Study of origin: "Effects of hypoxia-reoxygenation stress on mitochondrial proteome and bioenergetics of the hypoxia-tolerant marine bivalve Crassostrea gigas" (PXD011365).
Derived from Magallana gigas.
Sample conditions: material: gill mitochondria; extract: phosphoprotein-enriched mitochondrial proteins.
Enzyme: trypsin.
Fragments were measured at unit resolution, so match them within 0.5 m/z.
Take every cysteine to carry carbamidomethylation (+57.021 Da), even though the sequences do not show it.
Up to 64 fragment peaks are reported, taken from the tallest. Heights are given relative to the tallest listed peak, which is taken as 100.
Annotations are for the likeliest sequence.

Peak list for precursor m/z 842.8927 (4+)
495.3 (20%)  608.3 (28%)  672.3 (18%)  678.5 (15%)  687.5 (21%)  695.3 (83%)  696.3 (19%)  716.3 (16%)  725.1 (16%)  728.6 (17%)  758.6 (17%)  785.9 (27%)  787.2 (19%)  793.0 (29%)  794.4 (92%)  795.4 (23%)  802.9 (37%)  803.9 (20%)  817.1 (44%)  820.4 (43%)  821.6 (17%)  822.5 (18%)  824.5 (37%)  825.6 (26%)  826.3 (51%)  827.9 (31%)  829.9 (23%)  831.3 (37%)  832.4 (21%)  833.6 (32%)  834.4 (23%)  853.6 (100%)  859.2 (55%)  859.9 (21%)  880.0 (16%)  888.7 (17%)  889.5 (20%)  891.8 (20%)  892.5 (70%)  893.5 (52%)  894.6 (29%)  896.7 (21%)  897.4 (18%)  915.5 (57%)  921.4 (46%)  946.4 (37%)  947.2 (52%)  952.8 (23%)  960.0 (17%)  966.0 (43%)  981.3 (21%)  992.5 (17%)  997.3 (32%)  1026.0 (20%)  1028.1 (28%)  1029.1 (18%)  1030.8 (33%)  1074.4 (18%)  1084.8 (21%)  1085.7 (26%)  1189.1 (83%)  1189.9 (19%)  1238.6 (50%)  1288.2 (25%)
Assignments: 495.3 y4; 608.3 y5; 695.3 y6; 794.4 y7; 992.5 y9; 802.9 b14^2+; 853.6 b15^2+; 966.0 b17^2+; 1030.8 b18^2+; 687.5 b18^3+; 1074.4 b19^2+; 1189.1 b21^2+; 1238.6 b22^2+; 826.3 b22^3+; 1288.2 b23^2+; 859.2 b23^3+; 1026.0 b28^3+; 696.3 y6 isotope; 795.4 y7 isotope
Top hit: SRDIYDIAGHEMTDTPQESDDVVVSINSFK
Estimated confidence: very likely, 90%
Molecular formula: C143H222N38O54S | Precursor mass error: -2.9 ppm | Matched intensity: 40% | Backbone bonds with an ion: 12 of 29 | Taxon: Magallana gigas | Precursor neutral mass: 3367.542 Da | Order not shown by the fragments: S1-D14, P16-Q17, N27-S28, F29-K30